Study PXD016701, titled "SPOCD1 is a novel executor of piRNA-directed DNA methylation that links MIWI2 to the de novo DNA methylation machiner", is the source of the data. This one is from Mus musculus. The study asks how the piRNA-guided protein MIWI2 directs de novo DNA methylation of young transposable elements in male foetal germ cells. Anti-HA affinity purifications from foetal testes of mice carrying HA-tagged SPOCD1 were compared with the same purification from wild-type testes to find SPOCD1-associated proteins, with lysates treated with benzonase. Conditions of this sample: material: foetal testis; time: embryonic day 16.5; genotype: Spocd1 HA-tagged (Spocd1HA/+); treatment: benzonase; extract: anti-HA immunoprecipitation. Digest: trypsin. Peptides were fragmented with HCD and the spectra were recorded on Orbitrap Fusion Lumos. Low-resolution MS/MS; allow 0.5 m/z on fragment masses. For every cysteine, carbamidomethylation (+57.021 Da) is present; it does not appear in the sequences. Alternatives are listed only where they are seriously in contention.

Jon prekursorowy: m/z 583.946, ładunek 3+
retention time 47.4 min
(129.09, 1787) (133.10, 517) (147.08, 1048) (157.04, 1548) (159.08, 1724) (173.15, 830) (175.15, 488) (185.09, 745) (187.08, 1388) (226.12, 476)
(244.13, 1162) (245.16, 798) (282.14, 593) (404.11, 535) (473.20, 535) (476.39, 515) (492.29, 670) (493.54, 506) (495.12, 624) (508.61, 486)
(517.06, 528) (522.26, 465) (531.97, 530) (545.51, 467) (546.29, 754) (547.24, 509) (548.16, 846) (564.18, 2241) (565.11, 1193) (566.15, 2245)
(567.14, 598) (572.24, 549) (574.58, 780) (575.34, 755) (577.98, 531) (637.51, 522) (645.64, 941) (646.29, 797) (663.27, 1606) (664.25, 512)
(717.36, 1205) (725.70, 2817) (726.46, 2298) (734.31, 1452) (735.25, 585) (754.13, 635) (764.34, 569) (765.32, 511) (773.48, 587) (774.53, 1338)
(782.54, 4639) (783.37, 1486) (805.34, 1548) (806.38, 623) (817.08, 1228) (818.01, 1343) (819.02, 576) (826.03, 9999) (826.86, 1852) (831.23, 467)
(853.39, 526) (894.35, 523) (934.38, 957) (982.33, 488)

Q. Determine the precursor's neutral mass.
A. The neutral mass is 1748.816 Da, from (m/z − 1.00728) × 3.

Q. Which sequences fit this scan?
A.
1. VSLCNNKEAAVCQEK: confident, 99%

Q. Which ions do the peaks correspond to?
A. y1-H2O = 129.09, y1 = 147.08, a2 = 159.08, b2 = 187.08, b3-H2O = 282.14, y3 = 404.11, b8++ = 473.20, y9++ = 531.97, y4 = 564.18, y11++ = 645.64, y5 = 663.27, y5 13C = 664.25, y12++ = 725.70, y6 = 734.31, y6 13C = 735.25, y13++ = 782.54, y7 = 805.34, y7 13C = 806.38, y14-H2O++ = 817.08, y14++ = 826.03, y8 = 934.38

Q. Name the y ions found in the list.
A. y1, y3, y4, y5, y6, y7, y8, y9, y11, y12, y13 and y14.

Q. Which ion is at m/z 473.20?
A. Identity of m/z 473.20: b8++ - the first 8 residues (VSLCNNKE), charge 2+.

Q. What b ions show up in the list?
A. b2 and b8.

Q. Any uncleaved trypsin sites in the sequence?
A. 1 left uncut: after K7.